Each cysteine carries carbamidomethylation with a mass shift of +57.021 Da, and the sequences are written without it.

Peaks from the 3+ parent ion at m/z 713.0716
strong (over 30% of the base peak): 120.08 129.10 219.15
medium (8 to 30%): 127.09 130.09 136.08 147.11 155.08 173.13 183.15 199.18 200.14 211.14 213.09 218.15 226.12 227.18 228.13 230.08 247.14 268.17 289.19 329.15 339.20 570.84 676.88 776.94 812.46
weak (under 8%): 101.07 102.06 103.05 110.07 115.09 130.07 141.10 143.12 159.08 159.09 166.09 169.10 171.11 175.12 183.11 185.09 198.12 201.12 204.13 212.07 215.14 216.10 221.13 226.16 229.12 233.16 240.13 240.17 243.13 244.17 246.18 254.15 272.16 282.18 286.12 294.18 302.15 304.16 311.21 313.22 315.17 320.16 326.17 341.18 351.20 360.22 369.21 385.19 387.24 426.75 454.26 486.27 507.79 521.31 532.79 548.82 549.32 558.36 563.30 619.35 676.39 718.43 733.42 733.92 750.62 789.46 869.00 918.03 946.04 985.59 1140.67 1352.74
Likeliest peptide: VFGPLASLPDPTRLALEAAAK, 99%
PTMs: none
Elemental formula: C98H161N25O28
Theoretical neutral mass: 2136.1943 Da
Error: -0.6 ppm
Bonds covered: 12 of 20
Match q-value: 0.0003
From protein: Lethal giant larvae homologue 2 domain-containing protein (BOX15_Mlig021097g1, A0A267EPQ3)
Species: Macrostomum lignano
Precursor neutral mass: 2136.193 Da
Residues whose order the peaks leave open: V1-F2, P9-D10, P11-E17
Peak identities:
102.06 immonium E
120.08 immonium F
129.10 y1-H2O
130.09 y1-NH3
147.11 y1
200.14 y2-H2O
201.12 y2-NH3
218.15 y2
219.15 a2
247.14 b2
268.17 int(GPL)
272.16 y3-NH3
282.18 int(PLA)
289.19 y3
302.15 int(FGP)
304.16 b3
326.17 int(LPD)
339.20 int(GPLA)
360.22 y4
369.21 int(PLAS)
570.84 y11^2
619.35 y12-H2O^2
676.88 y13^2
733.42 y14^2
733.92 y14^2 iso1
776.94 y15^2
812.46 y16^2
869.00 y17^2
946.04 y19^2
1140.67 y11

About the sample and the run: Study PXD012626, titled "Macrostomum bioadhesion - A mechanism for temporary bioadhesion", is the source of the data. The specimen is from Macrostomum lignano. Sample conditions: strain: DV1. Cleavage enzyme: trypsin. Which instrument and fragmentation? Q Exactive and HCD.